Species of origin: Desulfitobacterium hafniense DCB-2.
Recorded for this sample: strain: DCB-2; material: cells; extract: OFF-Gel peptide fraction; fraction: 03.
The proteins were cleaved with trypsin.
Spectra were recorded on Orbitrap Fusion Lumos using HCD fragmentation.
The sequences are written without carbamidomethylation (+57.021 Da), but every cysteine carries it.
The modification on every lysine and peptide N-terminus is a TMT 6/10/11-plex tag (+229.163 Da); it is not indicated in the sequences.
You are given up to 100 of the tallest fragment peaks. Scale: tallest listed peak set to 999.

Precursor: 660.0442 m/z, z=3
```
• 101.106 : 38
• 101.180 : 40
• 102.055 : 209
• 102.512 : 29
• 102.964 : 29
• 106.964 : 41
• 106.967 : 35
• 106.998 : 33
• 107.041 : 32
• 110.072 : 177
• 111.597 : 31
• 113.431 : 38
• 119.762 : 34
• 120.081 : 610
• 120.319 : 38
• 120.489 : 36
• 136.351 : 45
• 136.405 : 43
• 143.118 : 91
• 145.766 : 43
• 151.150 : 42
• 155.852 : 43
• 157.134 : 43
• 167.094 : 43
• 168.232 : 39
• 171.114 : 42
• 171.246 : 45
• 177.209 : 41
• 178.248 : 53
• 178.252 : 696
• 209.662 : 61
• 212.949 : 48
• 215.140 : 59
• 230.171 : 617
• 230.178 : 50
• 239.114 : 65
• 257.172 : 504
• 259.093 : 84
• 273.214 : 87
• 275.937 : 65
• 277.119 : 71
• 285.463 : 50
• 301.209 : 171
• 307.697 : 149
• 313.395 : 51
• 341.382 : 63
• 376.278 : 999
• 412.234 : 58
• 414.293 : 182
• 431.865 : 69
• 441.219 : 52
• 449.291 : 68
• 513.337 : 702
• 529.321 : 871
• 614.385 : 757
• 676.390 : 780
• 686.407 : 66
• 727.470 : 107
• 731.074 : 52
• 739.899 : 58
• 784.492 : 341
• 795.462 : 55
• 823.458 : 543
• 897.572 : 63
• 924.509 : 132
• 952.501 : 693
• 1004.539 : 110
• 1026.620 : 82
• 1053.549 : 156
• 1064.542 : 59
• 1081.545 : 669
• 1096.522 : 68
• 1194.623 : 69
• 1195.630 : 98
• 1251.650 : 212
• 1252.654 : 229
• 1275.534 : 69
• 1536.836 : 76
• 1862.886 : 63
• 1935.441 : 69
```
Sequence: AIDFFEELGITHK
Probability: 0.99
Elemental formula: C87[13C]8H146N18[15N]2O25
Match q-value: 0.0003
Protein match: HI0933 family protein (Dhaf_4030, B8FT24)
Organism: Desulfitobacterium hafniense
Stretches of unproven order: none
Fragment matches:
ion	m/z
imm E	102.055
imm H	110.072
imm F	120.081
LG-28 internal	143.118
LG internal	171.114
IT internal	215.140
cleaved tag	230.171
TH internal	239.114
y2^2+	257.172
EE internal	259.093
a1	273.214
FE internal	277.119
b1	301.209
y3^2+	307.697
y1	376.278
b2	414.293
y6^2+	449.291
y2	513.337
b3	529.321
y3	614.385
b4	676.390
y4	727.470
y5	784.492
a5	795.462
b5	823.458
y6	897.572
a6	924.509
b6	952.501
y7	1026.620
a7	1053.549
b7	1081.545
b8	1194.623
b8 isotope	1195.630
b9	1251.650
b9 isotope	1252.654